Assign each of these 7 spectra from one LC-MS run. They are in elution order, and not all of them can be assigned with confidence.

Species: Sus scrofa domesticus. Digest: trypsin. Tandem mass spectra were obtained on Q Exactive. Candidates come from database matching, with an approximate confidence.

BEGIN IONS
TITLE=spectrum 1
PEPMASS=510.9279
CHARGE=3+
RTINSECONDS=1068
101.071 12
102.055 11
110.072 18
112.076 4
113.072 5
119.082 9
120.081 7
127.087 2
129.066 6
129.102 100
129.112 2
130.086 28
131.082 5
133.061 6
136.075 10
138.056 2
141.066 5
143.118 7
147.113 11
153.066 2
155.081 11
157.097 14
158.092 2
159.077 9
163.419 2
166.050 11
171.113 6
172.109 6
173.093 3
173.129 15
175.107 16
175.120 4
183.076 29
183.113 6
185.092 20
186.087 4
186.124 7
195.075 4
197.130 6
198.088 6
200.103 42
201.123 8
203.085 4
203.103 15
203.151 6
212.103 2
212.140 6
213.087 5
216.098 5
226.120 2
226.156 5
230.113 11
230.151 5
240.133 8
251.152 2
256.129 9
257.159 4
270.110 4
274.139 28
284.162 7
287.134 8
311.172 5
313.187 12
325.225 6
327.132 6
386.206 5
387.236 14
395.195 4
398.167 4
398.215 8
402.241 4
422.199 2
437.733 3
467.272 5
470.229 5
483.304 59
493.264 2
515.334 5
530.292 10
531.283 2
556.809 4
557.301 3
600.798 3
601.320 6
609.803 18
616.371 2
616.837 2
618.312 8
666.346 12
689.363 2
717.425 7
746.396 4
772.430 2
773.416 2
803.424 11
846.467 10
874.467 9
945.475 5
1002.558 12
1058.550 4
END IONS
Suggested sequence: AQLGGTEAGKSEKPGT - 0.99
Modified residues: none; Precursor neutral mass: 1529.762 Da; Order taken from the database: A1-Q2, G4-E7, P14-T16
Peak labels: 101.07 (Imm-Q), 102.06 (y1-H2O), 159.08 (y2-H2O), 172.11 (a2), 183.08 (b2-NH3), 198.09 (int. GGT-H2O), 200.10 (b2), 216.10 (int. GGT), 256.13 (y3-H2O), 257.16 (int. AGK), 274.14 (y3), 313.19 (b3), 386.21 (int. EAGK), 402.24 (y4), 437.73 (y9++), 531.28 (y5), 600.80 (y13-H2O++), 609.80 (y13++), 618.31 (y6), 666.35 (y14++), 746.40 (y7), 803.42 (y8), 874.47 (y9)

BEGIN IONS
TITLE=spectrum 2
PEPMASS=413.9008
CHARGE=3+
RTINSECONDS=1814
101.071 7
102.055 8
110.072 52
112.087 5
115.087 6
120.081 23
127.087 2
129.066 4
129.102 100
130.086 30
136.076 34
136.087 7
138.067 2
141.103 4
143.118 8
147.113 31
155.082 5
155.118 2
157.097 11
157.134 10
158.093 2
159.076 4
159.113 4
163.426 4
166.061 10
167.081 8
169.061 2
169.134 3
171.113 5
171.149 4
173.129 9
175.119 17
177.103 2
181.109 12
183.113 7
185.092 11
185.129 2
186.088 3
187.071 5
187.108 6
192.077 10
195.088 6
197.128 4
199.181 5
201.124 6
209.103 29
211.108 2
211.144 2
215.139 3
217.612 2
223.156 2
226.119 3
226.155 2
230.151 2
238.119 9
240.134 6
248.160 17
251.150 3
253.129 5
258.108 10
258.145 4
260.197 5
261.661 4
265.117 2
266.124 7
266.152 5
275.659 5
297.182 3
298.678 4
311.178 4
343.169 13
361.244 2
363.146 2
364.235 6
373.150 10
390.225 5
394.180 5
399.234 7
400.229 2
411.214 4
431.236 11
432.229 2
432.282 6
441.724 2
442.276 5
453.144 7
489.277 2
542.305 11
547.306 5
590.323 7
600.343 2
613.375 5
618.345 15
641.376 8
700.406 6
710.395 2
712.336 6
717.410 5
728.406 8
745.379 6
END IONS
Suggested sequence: AHGQKVADALTK with an M+1 precursor - 0.99
Modified residues: none; Precursor neutral mass: 1238.681 Da (M+1 peak); Order taken from the database: A1-H2
Peak labels: 101.07 (Imm-Q), 110.07 (Imm-H), 129.10 (y1-H2O), 130.09 (y1-NH3), 147.11 (y1), 181.11 (a2), 209.10 (b2), 230.15 (y2-H2O), 248.16 (y2), 253.13 (b5-NH3++), 258.11 (int. ADA), 266.12 (b3), 311.18 (b6++), 361.24 (y3), 394.18 (b4), 432.28 (y4), 547.31 (y5), 600.34 (y6-H2O), 618.35 (y6), 717.41 (y7)

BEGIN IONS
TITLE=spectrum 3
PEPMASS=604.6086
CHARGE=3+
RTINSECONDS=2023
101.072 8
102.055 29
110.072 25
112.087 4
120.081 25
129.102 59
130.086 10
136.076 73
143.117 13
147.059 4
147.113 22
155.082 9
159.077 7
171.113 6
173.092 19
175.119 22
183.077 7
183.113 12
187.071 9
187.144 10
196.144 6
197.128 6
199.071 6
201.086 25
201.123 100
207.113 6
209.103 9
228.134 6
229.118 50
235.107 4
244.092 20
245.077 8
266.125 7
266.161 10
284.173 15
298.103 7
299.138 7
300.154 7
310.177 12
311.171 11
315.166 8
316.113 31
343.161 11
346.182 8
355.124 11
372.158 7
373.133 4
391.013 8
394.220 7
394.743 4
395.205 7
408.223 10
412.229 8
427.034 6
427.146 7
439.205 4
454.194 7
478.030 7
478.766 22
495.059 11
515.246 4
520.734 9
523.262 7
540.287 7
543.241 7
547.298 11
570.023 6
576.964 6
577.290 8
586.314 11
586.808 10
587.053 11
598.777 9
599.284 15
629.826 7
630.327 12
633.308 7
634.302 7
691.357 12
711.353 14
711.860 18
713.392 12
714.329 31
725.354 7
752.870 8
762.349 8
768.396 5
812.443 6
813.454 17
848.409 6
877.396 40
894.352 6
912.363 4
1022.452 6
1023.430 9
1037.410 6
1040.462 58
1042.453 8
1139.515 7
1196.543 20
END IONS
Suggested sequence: VEAEDAGVYYC[+71.0371]QQHK with an M+1 precursor - 0.90
Precursor neutral mass: 1810.804 Da (M+1 peak)
Peak labels: 101.07 (Imm-Q), 102.06 (Imm-E), 110.07 (Imm-H), 129.10 (y1-H2O), 130.09 (y1-NH3), 136.08 (Imm-Y), 147.11 (y1), 201.12 (a2), 228.13 (int. AGV), 229.12 (b2), 244.09 (int. DAG), 266.16 (y2-H2O), 284.17 (y2), 298.10 (int. AED-H2O), 300.15 (b3), 316.11 (int. AED), 343.16 (int. DAGV), 373.13 (int. EDAG), 394.22 (y3-H2O), 395.21 (y3-NH3), 412.23 (y3), 439.21 (y6++), 520.73 (y7++), 523.26 (y4-NH3), 540.29 (y4), 598.78 (y9++), 599.28 (y9++ iso1), 634.30 (y10++), 714.33 (y5), 877.40 (y6), 1023.43 (y7-NH3), 1040.46 (y7), 1139.52 (y8), 1196.54 (y9)

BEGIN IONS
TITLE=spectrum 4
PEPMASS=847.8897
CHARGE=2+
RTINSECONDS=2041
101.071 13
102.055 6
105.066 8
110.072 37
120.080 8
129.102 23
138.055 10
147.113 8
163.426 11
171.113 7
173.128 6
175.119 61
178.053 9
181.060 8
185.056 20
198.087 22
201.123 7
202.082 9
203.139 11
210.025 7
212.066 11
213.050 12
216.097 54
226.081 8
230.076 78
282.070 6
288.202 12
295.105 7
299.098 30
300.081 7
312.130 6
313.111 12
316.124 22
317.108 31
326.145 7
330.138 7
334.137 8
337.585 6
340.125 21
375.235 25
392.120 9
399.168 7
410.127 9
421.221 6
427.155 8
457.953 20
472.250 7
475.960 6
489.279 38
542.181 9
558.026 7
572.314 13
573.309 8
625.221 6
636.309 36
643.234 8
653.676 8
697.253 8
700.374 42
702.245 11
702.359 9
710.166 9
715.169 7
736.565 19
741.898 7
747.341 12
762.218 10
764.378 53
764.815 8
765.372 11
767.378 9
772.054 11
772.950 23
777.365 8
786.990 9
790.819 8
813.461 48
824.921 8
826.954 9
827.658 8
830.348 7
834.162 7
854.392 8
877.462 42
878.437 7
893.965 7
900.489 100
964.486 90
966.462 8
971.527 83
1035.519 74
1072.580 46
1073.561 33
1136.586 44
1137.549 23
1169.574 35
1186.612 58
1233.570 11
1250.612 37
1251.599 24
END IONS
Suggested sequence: DNSQNTASLQM[Oxidation]NSLR - 0.75
Precursor neutral mass: 1693.765 Da
Peak labels: 101.07 (Imm-Q), 175.12 (y1), 202.08 (a2), 212.07 (b2-H2O), 213.05 (b2-NH3), 230.08 (b2), 288.20 (y2), 299.10 (b3-H2O), 300.08 (b3-NH3), 312.13 (int. NSQ-H2O), 317.11 (b3), 330.14 (int. NSQ), 375.24 (y3), 427.16 (b4-H2O), 472.25 (y4-NH3), 489.28 (y4), 542.18 (b5-NH3), 572.31 (y5-CH4SO), 636.31 (y5), 643.23 (b6-NH3), 700.37 (y6-CH4SO), 747.34 (y6-NH3), 764.38 (y6), 813.46 (y7-CH4SO), 877.46 (y7), 900.49 (y8-CH4SO), 964.49 (y8), 971.53 (y9-CH4SO), 1035.52 (y9), 1186.61 (y11-CH4SO), 1250.61 (y11)

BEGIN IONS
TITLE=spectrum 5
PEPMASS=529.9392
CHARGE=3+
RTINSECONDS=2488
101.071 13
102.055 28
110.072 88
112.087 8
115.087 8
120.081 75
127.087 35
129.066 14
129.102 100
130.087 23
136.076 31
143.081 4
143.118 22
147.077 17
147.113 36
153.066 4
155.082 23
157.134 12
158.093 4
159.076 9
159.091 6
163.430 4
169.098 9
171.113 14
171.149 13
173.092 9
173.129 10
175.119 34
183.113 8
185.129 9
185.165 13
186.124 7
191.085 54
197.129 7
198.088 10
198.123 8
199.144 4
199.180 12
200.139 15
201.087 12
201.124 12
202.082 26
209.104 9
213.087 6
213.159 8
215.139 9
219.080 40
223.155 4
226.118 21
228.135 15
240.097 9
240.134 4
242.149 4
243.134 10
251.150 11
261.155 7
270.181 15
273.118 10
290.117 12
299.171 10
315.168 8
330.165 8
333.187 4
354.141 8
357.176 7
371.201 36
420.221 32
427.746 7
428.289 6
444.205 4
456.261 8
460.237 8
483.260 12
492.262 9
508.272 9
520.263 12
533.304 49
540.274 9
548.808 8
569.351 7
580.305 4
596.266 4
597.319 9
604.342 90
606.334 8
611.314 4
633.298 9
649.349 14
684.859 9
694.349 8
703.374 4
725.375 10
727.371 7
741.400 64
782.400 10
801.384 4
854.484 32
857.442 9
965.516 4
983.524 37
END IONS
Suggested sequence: M[Oxidation]AASNIELHALSTGR with an M+1 precursor - 0.99
Modified residues: oxidation on M1; Precursor neutral mass: 1586.796 Da (M+1 peak); Order taken from the database: M1-A2, S4-N5, T13-G14
Peak labels: 102.06 (Imm-E), 110.07 (Imm-H), 112.09 (Imm-R-NH3), 155.08 (b2-CH4SO), 158.09 (y1-NH3), 175.12 (y1), 191.09 (a2), 219.08 (b2), 226.12 (b3-CH4SO), 273.12 (int. ASN), 290.12 (b3), 315.17 (int. SNI), 333.19 (y3), 357.18 (int. NIE), 371.20 (y7++), 420.22 (y4), 427.75 (y8++), 444.21 (int. SNIE), 483.26 (y9-H2O++), 492.26 (y9++), 508.27 (precursor-CH4SO+++), 533.30 (y5), 540.27 (b6-CH4SO), 548.81 (y10++), 597.32 (y11-NH3++), 604.34 (y6), 649.35 (y12++), 684.86 (y13++), 741.40 (y7), 782.40 (b8-CH4SO), 854.48 (y8), 965.52 (y9-H2O), 983.52 (y9)

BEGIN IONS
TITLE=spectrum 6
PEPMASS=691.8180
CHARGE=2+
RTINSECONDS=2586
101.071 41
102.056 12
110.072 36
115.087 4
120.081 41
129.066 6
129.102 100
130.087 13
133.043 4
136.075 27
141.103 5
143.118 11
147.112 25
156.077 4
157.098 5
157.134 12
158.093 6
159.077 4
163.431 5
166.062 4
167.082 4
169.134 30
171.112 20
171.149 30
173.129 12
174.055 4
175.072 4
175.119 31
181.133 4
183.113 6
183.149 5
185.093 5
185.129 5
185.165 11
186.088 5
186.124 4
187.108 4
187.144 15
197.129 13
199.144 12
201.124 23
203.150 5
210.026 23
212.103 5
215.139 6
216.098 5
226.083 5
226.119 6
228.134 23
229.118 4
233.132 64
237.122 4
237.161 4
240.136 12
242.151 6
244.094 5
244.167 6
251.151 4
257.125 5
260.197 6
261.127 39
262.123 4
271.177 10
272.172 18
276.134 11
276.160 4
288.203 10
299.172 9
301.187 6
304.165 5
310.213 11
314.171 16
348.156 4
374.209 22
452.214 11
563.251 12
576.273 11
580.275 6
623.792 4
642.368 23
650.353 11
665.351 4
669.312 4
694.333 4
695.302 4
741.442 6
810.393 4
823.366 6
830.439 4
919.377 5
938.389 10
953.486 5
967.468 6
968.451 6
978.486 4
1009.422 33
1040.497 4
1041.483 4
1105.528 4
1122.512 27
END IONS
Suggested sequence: M[Oxidation]LLADQDQSW[Dioxidation]K - 0.90
Modified residues: oxidation on M1 and dioxidation on W10; Precursor neutral mass: 1381.621 Da; Order taken from the database: M1-L2, S9-W10
Peak labels: 101.07 (Imm-Q), 129.10 (y1-H2O), 130.09 (y1-NH3), 147.11 (y1), 197.13 (b2-CH4SO), 233.13 (a2), 261.13 (b2), 310.21 (b3-CH4SO), 348.16 (y5++), 374.21 (b3), 452.21 (y3), 563.25 (y4-NH3), 580.28 (y4), 695.30 (y5), 823.37 (y6), 938.39 (y7), 1009.42 (y8), 1122.51 (y9)

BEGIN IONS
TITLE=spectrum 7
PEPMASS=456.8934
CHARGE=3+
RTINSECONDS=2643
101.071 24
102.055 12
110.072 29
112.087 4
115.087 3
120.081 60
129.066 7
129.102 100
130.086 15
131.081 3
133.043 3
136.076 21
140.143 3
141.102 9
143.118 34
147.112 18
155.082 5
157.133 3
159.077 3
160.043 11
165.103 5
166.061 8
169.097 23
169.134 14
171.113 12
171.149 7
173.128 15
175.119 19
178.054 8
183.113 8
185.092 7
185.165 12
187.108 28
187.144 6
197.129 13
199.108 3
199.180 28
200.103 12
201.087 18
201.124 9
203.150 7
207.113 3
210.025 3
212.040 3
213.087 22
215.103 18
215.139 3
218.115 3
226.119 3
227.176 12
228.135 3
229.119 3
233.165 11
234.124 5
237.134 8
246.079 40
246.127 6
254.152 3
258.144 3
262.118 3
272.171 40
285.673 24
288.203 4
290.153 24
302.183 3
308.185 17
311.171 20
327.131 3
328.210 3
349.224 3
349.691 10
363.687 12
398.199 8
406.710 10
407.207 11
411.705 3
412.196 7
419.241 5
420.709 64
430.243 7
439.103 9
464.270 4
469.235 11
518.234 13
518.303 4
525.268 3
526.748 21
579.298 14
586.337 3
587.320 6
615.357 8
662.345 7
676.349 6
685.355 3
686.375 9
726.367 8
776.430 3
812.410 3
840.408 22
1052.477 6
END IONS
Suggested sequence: RLGHDFNPDVQA - 0.99
Modified residues: none; Precursor neutral mass: 1367.658 Da; Order taken from the database: R1-H4, Q11-A12
Peak labels: 101.07 (Imm-Q), 110.07 (Imm-H), 112.09 (Imm-R-NH3), 120.08 (Imm-F), 200.10 (y2-H2O), 201.09 (y2-NH3), 218.12 (y2), 290.15 (b5++), 327.13 (int. NPD), 363.69 (b6++), 411.71 (b7-H2O++), 412.20 (b7-NH3++), 420.71 (b7++), 464.27 (b4), 469.24 (b8++), 518.23 (b9-NH3++), 526.75 (b9++), 579.30 (b5), 726.37 (b6), 812.41 (a7), 840.41 (b7)